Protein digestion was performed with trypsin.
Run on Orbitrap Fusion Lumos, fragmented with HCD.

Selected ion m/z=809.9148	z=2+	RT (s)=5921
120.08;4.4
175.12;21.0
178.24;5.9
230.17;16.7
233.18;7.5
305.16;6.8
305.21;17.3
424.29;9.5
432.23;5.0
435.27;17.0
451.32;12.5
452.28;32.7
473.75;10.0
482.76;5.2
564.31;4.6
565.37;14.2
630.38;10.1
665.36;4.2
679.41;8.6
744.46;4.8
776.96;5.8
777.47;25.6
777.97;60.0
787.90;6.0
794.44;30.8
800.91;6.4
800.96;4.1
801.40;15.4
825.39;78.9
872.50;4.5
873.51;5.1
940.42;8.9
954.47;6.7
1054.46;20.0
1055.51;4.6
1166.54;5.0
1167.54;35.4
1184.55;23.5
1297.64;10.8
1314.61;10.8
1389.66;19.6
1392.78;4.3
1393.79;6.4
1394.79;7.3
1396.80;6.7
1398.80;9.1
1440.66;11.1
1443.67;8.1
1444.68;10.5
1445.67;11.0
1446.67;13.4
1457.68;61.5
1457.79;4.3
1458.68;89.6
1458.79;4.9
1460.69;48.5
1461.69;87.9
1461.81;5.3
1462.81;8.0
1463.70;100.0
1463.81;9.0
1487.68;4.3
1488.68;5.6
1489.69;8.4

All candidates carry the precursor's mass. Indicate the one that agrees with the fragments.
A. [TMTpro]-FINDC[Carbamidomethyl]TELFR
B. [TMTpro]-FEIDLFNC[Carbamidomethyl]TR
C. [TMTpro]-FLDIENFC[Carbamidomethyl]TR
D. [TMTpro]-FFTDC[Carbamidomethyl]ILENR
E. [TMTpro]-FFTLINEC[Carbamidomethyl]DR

A
Compare the matched b and y ions: 16 for A, 3 for B, 5 for C, 3 for D and 3 for E.

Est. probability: 0.99
Peak assignments: y1 175.12, y3 435.27, y4 564.31, y5 665.36, y6 825.39, y7 940.42, y8 1054.46, y9 1167.54, b1 452.28, b2 565.37, b3 679.41, b4 794.44, b5 954.47, b6 1055.51, b7 1184.55, b8 1297.64, y2-NH3 305.16, b7-H2O 1166.54, a1 424.29, precursor-H2O^2 800.91, precursor-NH3^2 801.40, Imm-F 120.08, intact tag 305.21